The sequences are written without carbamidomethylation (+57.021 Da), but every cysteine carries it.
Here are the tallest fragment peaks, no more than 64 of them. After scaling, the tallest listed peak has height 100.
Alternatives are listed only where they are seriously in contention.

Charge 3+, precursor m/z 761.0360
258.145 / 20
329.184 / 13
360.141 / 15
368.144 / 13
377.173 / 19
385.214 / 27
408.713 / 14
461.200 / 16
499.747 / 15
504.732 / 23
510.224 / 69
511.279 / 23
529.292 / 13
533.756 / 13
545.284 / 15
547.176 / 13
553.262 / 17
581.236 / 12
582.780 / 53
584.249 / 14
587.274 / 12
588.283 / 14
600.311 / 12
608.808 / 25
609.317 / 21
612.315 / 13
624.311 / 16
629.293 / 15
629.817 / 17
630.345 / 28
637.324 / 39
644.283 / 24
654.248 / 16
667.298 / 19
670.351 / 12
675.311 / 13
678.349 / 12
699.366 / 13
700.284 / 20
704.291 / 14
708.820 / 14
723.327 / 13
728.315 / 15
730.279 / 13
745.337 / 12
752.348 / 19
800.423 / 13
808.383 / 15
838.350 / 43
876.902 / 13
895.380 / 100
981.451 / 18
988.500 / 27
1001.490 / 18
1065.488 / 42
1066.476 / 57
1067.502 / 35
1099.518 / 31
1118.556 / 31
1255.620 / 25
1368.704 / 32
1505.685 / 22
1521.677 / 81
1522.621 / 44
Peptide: TVGATVTSTNGQVGIGDNVSM(+15.99)EK
Posterior probability: 99%
PTMs: oxidation on M21; Chemical formula: C92H157N27O38S; Calculated monoisotopic mass: 2280.0904 Da; Error: -1.8 ppm; Intensity explained: 40%; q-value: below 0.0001; Protein match: Outer membrane autotransporter barrel domain protein (Amuc_0687, B2UPY9); Protein's organism: Akkermansia muciniphila; Neutral mass: 2280.086 Da
Assigned peaks: 510.224: y4; 723.327: y6; 838.350: y7; 895.380: y8; 504.732: y9++; 1065.488: y10; 582.780: y11++; 675.311: y13++; 876.902: y17++; 258.145: b3; 329.184: b4; 529.292: b6; 630.345: b7; 1001.490: y10-CH4SO; 511.279: b6-H2O; 699.366: b8-H2O; 800.423: b9-H2O; 1099.518: b12-H2O; 1255.620: b14-H2O; 1368.704: b15-H2O

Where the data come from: organism=Akkermansia muciniphila ATCC BAA-835. The sample: strain: ATCC BAA-835; treatment: monoculture; medium: BHI base medium; material: cell pellet; time: 24 h. Digestion: trypsin. The mass spectrometer was timsTOF Pro.